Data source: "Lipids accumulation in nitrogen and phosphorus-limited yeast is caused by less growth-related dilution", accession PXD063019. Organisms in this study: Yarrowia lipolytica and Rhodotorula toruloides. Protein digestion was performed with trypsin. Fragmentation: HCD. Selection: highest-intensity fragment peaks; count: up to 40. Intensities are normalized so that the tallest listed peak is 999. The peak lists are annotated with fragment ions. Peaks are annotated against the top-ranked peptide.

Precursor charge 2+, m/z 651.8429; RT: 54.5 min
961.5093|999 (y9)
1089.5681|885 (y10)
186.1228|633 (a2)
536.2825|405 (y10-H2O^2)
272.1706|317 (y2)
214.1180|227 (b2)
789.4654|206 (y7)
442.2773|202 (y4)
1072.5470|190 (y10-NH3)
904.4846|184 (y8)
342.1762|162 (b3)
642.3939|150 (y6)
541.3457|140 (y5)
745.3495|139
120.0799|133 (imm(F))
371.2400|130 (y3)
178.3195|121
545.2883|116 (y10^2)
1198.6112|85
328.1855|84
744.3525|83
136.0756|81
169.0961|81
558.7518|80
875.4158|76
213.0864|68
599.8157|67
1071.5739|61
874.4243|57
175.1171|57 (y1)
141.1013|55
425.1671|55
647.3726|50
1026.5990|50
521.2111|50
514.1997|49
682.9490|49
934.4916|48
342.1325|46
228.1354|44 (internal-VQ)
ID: NVQGDFTVAVPR
Probability correct: 99%
PTMs: none; Monoisotopic mass: 1301.6728 Da; Intensity explained: 77%; Bonds covered: 10 of 11; Stretches of unproven order: N1-V2